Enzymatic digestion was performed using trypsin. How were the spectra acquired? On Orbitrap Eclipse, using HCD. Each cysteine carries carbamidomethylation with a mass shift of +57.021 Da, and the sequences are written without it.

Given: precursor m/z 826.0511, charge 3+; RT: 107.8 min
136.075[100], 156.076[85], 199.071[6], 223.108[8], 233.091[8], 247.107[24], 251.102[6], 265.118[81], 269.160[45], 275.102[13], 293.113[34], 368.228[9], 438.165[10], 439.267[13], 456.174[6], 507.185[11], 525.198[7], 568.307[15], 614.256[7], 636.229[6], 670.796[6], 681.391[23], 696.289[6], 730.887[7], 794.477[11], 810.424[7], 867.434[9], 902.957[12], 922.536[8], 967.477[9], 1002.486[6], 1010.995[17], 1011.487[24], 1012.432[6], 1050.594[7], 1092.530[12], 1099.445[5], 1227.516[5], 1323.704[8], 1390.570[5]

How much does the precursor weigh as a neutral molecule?
Evaluating 3 × (m/z − 1.00728) gives 2475.131 Da.

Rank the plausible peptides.
EYYSEADASHCIQQILEAVLH
Est. probability: 0.99
Other candidates: n/a

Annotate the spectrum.
136.08	Y immonium
156.08	y1
223.11	int YS-CO
233.09	int YS-H2O
251.10	int YS
265.12	a2
269.16	y2
275.10	b2-H2O
293.11	b2
368.23	y3
438.17	b3-H2O
439.27	y4
456.17	b3
525.20	b4-H2O
568.31	y5
681.39	y6
730.89	y12++
794.48	y7
867.43	y15++
902.96	y16++
922.54	y8
967.48	y17++
1002.49	y18-NH3++
1011.00	y18++
1050.59	y9
1092.53	y19++
1323.70	y11

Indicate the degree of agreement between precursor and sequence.
A theoretical m/z of 826.0532 puts the error at -2.5 ppm.

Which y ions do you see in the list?
y1, y2, y3, y4, y5, y6, y7, y8, y9, y11, y12, y15, y16, y17, y18 and y19.

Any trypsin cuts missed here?
Zero missed sites.

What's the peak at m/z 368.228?
m/z 368.228 = y3; the last 3 residues (VLH), charge 1+.